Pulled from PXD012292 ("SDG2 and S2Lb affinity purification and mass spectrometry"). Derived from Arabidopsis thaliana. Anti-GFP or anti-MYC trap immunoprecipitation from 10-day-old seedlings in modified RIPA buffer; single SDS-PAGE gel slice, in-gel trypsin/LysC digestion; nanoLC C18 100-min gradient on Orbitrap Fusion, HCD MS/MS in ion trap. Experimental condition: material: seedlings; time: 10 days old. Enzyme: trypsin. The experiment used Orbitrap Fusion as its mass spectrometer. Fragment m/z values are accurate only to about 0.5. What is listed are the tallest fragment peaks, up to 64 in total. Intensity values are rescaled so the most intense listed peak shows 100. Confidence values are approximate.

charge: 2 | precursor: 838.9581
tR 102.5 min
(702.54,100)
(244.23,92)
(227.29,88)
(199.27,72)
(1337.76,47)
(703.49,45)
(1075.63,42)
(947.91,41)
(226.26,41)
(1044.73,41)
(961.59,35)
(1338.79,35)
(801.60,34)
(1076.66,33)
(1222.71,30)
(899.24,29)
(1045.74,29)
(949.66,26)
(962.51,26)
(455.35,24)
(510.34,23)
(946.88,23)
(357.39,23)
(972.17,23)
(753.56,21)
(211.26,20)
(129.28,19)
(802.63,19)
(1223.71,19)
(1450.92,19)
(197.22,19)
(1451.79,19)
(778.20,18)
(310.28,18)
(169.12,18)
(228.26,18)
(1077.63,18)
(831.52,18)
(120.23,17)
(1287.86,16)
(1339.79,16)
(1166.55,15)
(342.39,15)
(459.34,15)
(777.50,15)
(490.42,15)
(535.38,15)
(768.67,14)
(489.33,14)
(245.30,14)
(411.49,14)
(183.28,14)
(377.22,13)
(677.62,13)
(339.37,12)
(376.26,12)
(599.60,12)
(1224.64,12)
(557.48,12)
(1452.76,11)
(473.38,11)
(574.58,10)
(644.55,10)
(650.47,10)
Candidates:
1. LLLDFNC(cam)VPTFLPK (99%)
Theoretical neutral mass: 1675.9008 Da | Mass error: +0.5 ppm | Backbone bonds with an ion: 9 of 13 | Neutral mass: 1675.902 Da | Residues the ladder does not order: P9-F11, P13-K14
Fragment annotation: {"702.54": "y6", "244.23": "y2", "227.29": "b2", "199.27": "a2", "1337.76": "y11", "703.49": "y6 iso1", "1075.63": "y9", "226.26": "y2-H2O", "961.59": "y8", "1338.79": "y11 iso1", "801.60": "y7", "1076.66": "y9 iso1", "1222.71": "y10", "962.51": "y8 iso1", "455.35": "b4", "357.39": "y3", "129.28": "y1-H2O", "802.63": "y7 iso1", "1223.71": "y10 iso1", "1450.92": "y12", "1451.79": "y12 iso1", "120.23": "immonium F", "339.37": "y3-H2O"}